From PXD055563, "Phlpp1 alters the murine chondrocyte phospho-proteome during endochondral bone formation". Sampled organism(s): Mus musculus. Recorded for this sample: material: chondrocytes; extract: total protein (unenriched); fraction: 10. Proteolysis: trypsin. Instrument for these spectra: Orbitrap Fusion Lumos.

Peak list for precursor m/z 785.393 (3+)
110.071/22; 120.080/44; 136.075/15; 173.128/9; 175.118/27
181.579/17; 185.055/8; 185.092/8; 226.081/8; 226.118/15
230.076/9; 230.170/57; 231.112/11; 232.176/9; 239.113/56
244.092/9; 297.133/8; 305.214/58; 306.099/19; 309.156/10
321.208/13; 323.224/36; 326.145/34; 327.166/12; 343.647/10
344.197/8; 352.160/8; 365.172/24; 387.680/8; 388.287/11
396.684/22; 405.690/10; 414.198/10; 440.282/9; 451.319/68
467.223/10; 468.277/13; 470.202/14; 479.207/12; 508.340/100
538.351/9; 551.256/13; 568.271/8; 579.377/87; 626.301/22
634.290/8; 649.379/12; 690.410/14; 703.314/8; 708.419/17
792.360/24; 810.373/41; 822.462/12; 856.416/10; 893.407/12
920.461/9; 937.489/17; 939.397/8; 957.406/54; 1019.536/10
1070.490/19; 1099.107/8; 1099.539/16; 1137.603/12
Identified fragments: 451.319 = y1, 508.340 = y2, 579.377 = y3, 708.419 = y4, 822.462 = y5, 937.489 = y6, 1137.603 = y8, 239.113 = b2, 326.145 = b3, 551.256 = b5, 810.373 = b8, 405.690 = b8 2+, 957.406 = b9, 479.207 = b9 2+, 1070.490 = b10, 690.410 = y4-H2O, 920.461 = y6-NH3, 1019.536 = y7-NH3, 634.290 = b6-H2O, 792.360 = b8-H2O, 396.684 = b8-H2O 2+, 893.407 = b9-CH4SO, 939.397 = b9-H2O, 470.202 = b9-H2O 2+, 185.092 = int. SP, 226.081 = int. NE-H2O, 226.118 = int. PQ, 230.076 = int. DN, 244.092 = int. NE, 309.156 = int. PQT-H2O, 327.166 = int. PQT, 414.198 = int. SPQT, 110.071 = immonium H, 120.080 = immonium F, 305.214 = intact tag
Assignment: THSPQTSAM[+15.9949]LFTVDNEAGK[+304.2071] [99%]
Molecular formula: C94[13C]7H161N25[15N]2O35S | Monoisotopic mass: 2353.1545 Da | Explained intensity: 68% | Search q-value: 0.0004 | From protein: Alanine--tRNA ligase, cytoplasmic (Aars1, Q8BGQ7) | Neutral mass: 2353.157 Da